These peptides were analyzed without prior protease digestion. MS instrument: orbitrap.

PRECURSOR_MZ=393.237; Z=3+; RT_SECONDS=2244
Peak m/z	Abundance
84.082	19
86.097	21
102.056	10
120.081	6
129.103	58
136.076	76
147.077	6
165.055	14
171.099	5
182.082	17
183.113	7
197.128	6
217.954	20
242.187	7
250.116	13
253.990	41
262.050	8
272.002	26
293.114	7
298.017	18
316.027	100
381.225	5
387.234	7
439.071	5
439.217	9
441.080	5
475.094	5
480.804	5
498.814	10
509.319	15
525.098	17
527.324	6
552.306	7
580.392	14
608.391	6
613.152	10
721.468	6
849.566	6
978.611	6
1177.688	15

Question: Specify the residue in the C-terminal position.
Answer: The residue is tyrosine (Y).

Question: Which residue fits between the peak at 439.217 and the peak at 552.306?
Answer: Gap 113.089: leucine or isoleucine (L/I), residue mass 113.084.

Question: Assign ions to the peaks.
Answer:
* 182.082 = y(1)
* 439.217 = y(3)
* 552.306 = y(4)
* 527.324 = b(4)
* 498.814 = b(8)++
* 293.114 = y(2)-H2O
* 381.225 = b(3)-H2O
* 509.319 = b(4)-H2O
* 608.391 = b(5)-H2O
* 721.468 = b(6)-H2O
* 849.566 = b(7)-H2O
* 978.611 = b(8)-H2O
* 102.056 = a(1)
* 387.234 = p-H2O+++
* 1177.688 = p
* 84.082 = imm. K-NH3
* 86.097 = imm. L/I
* 136.076 = imm. Y

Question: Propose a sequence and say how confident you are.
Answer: ELRKVIKEY (prob. 99%)

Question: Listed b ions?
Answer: b4 and b8.

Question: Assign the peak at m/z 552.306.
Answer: It is y(4) at m/z 552.306: the last 4 residues (IKEY), charge 1+.

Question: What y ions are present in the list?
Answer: y1, y3 and y4.